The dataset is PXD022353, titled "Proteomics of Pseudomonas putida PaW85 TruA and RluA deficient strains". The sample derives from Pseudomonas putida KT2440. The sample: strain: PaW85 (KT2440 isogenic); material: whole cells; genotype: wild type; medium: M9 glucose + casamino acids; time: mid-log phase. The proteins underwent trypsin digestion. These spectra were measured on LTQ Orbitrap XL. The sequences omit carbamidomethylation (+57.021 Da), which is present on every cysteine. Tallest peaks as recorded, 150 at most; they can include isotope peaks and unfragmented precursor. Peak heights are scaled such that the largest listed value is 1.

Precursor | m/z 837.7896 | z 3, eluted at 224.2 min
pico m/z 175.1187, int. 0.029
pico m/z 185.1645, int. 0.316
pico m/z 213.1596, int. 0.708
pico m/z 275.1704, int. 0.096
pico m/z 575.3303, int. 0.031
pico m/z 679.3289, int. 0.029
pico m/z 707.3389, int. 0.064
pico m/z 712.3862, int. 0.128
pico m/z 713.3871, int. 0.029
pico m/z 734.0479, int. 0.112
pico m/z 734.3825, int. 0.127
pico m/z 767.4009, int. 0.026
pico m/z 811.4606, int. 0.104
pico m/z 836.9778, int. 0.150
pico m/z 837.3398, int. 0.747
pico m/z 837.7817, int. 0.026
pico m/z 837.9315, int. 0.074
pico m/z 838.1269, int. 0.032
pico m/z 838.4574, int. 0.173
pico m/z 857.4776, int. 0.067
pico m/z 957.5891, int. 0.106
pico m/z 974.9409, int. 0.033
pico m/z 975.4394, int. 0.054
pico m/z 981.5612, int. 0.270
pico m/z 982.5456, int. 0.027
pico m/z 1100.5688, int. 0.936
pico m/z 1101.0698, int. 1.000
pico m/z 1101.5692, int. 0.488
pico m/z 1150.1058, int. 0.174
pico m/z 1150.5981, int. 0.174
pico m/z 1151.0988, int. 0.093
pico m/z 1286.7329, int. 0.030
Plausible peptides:
1. VLVPEIRDCYTALGIVHTLWR	90%
Mods: only the fixed ones
Taxon: Pseudomonas putida
Measured neutral mass: 2510.347 Da
Peaks accounted for: {"175.1187": "y1 +R", "575.3303": "y4 +TLW", "712.3862": "y5 +H", "811.4606": "y6 +V", "981.5612": "y8 +GI", "1100.5688": "y18++", "734.0479": "y18+++", "1150.1058": "y19++ +V", "213.1596": "b2 +VL", "185.1645": "a2", "713.3871": "y5 iso1", "734.3825": "y18+++ iso1", "1101.0698": "y18++ iso1", "1101.5692": "y18++ iso2", "1150.5981": "y19++ iso1", "1151.0988": "y19++ iso2"}